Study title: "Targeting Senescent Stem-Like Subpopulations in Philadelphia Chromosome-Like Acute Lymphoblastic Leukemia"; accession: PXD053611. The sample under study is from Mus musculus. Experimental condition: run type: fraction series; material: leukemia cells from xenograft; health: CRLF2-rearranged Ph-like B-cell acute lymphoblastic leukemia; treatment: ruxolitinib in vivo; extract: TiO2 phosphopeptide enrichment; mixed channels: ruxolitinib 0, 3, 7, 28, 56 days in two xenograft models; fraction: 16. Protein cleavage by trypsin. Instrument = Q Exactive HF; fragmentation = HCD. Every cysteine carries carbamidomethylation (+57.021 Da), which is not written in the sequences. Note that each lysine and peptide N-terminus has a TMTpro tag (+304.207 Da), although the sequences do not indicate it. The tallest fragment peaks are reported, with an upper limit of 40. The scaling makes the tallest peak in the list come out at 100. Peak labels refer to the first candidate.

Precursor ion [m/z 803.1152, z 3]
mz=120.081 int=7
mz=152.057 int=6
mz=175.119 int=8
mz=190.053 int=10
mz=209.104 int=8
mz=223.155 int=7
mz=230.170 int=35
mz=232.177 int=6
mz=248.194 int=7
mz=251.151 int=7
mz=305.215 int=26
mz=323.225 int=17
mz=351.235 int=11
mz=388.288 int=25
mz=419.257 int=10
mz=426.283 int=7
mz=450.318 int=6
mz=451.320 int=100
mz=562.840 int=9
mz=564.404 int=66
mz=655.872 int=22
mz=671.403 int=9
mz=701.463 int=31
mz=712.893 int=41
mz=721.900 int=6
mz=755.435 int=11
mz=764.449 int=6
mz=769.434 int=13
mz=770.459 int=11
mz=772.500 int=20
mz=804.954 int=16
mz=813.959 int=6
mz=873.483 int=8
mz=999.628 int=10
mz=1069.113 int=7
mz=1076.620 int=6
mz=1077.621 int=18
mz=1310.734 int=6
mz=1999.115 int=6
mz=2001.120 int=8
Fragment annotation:
120.081 imm F
209.104 int. AH
223.155 int. HL-CO
251.151 int. HL
305.215 whole tag
351.235 y3++
419.257 b1
426.283 b2++
451.320 y1
562.840 b5-H3PO4++
564.404 y2
655.872 b7-H3PO4++
701.463 y3
712.893 b8-H3PO4++
769.434 b9-H3PO4++
770.459 precursor-H3PO4+++
772.500 y4
804.954 b10-H3PO4++
873.483 b11-H3PO4++
999.628 y6
1310.734 b7-H3PO4
Putative peptide: NKFGS(ph)ADNIAHLK
Probability: 99%
Formula: C86[13C]21H175N22[15N]6O31P; Precursor mass error: -0.2 ppm; Share of listed intensity explained: 69%; Order not fixed by the main ion series: F3-D7, N8-I9